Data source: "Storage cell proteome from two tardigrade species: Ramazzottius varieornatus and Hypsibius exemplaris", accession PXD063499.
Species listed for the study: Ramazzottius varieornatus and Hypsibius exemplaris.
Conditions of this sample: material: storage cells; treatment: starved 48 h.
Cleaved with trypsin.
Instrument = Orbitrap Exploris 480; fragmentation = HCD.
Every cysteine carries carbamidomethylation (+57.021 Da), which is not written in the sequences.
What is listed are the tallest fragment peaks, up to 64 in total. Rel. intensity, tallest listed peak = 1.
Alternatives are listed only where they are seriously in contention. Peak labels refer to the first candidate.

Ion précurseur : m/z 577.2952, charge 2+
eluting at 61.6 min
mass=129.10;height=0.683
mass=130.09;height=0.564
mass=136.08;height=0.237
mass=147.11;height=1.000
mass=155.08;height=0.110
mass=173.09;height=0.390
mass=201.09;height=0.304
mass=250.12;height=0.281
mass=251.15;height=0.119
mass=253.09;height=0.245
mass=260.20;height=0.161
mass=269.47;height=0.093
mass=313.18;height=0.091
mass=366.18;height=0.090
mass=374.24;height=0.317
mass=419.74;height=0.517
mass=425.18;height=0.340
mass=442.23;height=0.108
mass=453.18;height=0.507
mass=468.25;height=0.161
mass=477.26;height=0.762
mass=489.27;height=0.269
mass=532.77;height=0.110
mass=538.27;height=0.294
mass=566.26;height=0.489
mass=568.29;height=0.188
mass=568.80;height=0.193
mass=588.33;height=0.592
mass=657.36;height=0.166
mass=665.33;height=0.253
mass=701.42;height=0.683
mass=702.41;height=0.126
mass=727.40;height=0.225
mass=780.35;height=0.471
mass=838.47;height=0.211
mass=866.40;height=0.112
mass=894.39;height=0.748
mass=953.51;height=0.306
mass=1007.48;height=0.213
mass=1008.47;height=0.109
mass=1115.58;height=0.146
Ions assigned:
ion	m/z
y1	147.11
y2	260.20
y3	374.24
y4	489.27
y5	588.33
y6	701.42
y7	838.47
y7++	419.74
y8	953.51
y8++	477.26
b2	201.09
b4	453.18
b5	566.26
b6	665.33
b7	780.35
b8	894.39
b9	1007.48
y1-H2O	129.10
y1-NH3	130.09
y8-H2O++	468.25
y9-H2O++	532.77
a2	173.09
a4	425.18
a5	538.27
p-H2O++	568.29
HL internal	251.15
DH internal	253.09
DHL internal	366.18
LVDN internal	442.23
p-H2O++ M+1	568.80
Suggested sequence: AEDHLVDNLK
Posterior probability: 99%
Mods: none; Intensity explained: 87%; Cleavages seen: 8 of 9; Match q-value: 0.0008; Protein match: glutamate dehydrogenase [NAD(P)(+)] (BV898_07445, A0A1W0WTA7); Position in protein: 89-98; Taxon: Hypsibius exemplaris; Precursor neutral mass: 1152.576 Da; Peptide ends: one end was not made by the enzyme; Stretches of unproven order: A1-E2